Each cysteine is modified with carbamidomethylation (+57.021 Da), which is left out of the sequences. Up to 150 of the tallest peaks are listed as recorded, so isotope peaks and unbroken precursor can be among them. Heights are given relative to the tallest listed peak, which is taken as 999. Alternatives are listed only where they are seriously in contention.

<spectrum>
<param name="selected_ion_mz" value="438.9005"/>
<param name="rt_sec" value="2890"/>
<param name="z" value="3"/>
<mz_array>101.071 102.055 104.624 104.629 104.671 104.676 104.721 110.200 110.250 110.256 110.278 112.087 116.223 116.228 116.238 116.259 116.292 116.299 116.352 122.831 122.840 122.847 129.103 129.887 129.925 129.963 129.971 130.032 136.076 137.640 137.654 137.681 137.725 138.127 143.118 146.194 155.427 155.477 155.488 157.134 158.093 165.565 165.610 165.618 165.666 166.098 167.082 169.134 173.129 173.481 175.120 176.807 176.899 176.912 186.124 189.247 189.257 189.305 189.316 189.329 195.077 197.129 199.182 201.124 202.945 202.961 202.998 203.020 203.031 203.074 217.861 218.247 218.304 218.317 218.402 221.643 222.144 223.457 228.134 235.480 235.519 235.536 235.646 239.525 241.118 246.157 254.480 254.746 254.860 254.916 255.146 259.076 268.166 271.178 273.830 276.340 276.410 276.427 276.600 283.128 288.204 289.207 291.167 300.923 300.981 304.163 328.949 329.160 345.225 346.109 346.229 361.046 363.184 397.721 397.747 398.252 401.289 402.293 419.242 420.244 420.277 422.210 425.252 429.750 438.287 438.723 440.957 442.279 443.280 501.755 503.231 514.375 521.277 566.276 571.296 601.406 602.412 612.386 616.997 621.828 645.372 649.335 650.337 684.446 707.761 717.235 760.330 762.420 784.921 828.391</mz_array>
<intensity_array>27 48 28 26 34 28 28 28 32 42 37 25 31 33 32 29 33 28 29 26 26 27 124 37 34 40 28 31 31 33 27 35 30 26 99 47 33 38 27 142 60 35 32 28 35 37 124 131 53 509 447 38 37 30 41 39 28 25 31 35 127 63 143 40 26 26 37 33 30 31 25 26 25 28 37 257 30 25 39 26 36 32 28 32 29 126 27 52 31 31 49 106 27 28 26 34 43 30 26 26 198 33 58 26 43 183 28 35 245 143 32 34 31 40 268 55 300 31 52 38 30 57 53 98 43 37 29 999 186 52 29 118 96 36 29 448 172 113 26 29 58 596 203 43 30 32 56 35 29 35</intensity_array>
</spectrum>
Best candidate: DKCVEAGLPVAR
How sure: almost certain, 99%
Mods: only the fixed ones
Theoretical neutral mass: 1313.6762 Da
Precursor error: +2.7 ppm
Share of listed intensity explained: 25%
Cleavages seen: 7 of 11
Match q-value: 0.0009
Protein match: Conserved domain protein (DVU_1985, Q72AK7)
Residues: 339-350
Protein's organism: Nitratidesulfovibrio vulgaris
Measured neutral mass: 1313.680 Da
Order not shown by the fragments: D1-V4, E5-A6
Interpreted peaks: 175.120 y1, 246.157 y2, 345.225 y3, 442.279 y4, 221.643 y4^2, 612.386 y6, 503.231 b4, 760.330 b7, 158.093 y1-17, 425.252 y4-17, 268.166 int GLP, 102.055 immonium E, 112.087 immonium R-17, 222.144 y4^2 13C, 346.229 y3 13C, 443.280 y4 13C
Further peaks fit a co-eluting peptide: GGLGAVMGSK (2+, m/z 438.73): 228.134 b3, 291.167 y3, 422.210 y4, 521.277 y5, 649.335 y7, 762.420 y8

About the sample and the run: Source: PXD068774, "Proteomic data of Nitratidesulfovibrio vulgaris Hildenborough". The sample comes from Nitratidesulfovibrio vulgaris str. Hildenborough. The study examines how the sulfonamide antibiotic sulfamethoxazole (SMX) affects the physiology and proteome of the sulfate-reducing bacterium Nitratidesulfovibrio vulgaris Hildenborough, which transforms SMX anaerobically. Triplicate cultures grown on hydrogen plus acetate with sulfate, with or without 100 µM SMX, and SMX cultures grown with lactate and sulfate were harvested in stationary phase for label-free shotgun proteomics. Sample conditions: strain: Hildenborough DSM 644; material: whole cell pellet; treatment: no sulfamethoxazole; dose: 0 µM; medium: hydrogen, acetate, sulfate; time: day 31, late stationary phase; extract: tryptic digest of crude extract. Peptides were generated by digestion with trypsin. Fragmentation: HCD; instrument: Orbitrap Fusion.